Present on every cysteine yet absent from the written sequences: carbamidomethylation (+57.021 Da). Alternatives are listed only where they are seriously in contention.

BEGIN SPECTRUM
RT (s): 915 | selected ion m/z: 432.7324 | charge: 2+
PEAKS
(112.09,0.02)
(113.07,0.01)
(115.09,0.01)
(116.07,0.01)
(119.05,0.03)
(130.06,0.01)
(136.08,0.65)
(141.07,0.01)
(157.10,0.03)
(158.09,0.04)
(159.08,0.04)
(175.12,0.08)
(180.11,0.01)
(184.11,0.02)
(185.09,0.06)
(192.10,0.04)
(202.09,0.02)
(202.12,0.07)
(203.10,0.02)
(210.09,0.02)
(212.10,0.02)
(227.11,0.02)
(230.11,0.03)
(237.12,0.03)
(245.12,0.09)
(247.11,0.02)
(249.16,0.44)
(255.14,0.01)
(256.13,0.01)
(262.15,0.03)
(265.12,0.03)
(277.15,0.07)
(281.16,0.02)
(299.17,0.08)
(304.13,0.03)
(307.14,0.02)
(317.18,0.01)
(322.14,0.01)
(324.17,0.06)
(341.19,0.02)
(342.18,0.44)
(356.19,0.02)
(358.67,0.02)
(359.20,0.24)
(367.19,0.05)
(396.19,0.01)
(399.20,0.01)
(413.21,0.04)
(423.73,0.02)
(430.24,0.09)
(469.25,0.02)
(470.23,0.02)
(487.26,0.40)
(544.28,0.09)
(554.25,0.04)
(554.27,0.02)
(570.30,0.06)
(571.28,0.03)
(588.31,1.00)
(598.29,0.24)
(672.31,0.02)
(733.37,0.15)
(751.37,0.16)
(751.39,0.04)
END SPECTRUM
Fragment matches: 588.31 y5; 136.08 imm. Y; 249.16 a2; 487.26 y4; 175.12 y1; 277.15 b2; 570.30 y5-H2O; 158.09 y1-NH3; 571.28 y5-NH3; 470.23 y4-NH3; 112.09 imm. R-NH3; 423.73 precursor-H2O++; 469.25 y4-H2O; 255.14 y2-NH3
Possible sequences:
1) YLTSQPR, probability 0.35
2) YLTQSPR, probability 0.20
These differ by one swap of neighbours.
Neutral mass: 863.450 Da

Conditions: Sample origin: Mus musculus. Conditions of this sample: material: testis; genotype: PRSS37-EGFP knock-in heterozygous; extract: anti-GFP immunoprecipitation. Proteins were digested with trypsin. Run on TripleTOF 5600.